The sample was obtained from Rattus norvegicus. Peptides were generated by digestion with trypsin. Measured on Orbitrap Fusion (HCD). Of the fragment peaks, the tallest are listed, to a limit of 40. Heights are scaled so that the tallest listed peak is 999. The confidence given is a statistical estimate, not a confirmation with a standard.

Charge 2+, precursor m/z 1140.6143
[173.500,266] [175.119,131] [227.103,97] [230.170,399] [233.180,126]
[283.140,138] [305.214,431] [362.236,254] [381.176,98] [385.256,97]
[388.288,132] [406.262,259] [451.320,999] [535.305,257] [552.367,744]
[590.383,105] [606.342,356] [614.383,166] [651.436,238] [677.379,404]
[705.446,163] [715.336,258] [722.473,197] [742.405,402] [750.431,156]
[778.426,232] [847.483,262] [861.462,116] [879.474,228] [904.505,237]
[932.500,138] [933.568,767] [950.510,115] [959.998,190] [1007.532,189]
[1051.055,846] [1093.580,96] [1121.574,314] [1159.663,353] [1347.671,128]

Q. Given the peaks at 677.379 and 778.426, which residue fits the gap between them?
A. The residue matching the gap of 101.047 is threonine (T), residue mass 101.048.

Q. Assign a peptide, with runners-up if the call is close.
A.
1) [+304.2071]-TEAATTAGNPEPNAVTK[+304.2071], high

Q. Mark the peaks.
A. [(227.10, "int(PE)"), (283.14, "int(PNA)"), (305.21, "cleaved tag"), (406.26, "b1"), (451.32, "y1"), (535.31, "b2"), (552.37, "y2"), (606.34, "b3"), (651.44, "y3"), (677.38, "b4"), (705.45, "y4-17"), (722.47, "y4"), (750.43, "a5"), (778.43, "b5"), (861.46, "b6-18"), (879.47, "b6"), (932.50, "b7-18"), (933.57, "y6"), (950.51, "b7"), (1007.53, "b8"), (1093.58, "a9"), (1121.57, "b9"), (1159.66, "y8"), (1347.67, "b11")]

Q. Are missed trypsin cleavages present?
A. Missed sites: 0.

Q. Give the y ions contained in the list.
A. y1, y2, y3, y4, y6 and y8.

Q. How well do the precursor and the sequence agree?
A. The calculated m/z equals 1140.6200; accordingly, the error equals -5.0 ppm.